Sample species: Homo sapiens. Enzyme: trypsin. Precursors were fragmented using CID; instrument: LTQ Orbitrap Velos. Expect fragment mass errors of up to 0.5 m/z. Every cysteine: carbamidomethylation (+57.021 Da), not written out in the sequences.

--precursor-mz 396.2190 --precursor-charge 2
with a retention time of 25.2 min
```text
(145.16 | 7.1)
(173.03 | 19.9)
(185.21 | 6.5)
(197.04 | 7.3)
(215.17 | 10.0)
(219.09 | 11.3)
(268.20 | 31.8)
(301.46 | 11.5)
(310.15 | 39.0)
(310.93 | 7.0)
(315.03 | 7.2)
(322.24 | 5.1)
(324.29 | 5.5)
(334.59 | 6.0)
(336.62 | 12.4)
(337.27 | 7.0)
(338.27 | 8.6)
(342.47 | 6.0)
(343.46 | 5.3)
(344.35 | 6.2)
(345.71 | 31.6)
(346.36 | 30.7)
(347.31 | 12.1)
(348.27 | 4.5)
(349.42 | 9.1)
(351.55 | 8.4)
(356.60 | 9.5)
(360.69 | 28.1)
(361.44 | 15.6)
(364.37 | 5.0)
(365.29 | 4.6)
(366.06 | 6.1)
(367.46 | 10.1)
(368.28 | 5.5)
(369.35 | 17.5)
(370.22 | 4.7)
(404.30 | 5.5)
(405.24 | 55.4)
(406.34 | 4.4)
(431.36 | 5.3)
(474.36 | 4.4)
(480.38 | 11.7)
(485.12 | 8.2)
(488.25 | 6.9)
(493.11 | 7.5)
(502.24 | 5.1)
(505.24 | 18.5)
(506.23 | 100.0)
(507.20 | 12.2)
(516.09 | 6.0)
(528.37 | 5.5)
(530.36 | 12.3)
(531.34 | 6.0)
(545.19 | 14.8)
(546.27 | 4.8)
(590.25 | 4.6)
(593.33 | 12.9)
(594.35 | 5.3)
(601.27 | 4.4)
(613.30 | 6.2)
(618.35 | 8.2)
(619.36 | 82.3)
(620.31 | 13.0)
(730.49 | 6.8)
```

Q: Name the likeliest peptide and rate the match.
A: ATITGYR[+10.0083] - 99%

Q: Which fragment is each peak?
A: y4 (506.23), y5 (619.36), y3 (405.24), y5++ (310.15), b3-H2O (268.20), y6++ (360.69), b2 (173.03), b4-H2O (369.35), y5 isotope (620.31), y4 isotope (507.20), a2 (145.16), y4-H2O (488.25), y1 (185.21), b4-H2O isotope (370.22), y3 isotope (406.34), y5-H2O (601.27)

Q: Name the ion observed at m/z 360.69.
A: m/z 360.69 is assigned as y6++, that is, the last 6 residues (TITGYR), charge 2+.

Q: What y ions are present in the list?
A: y1, y3, y4, y5 and y6.

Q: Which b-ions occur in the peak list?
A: b2.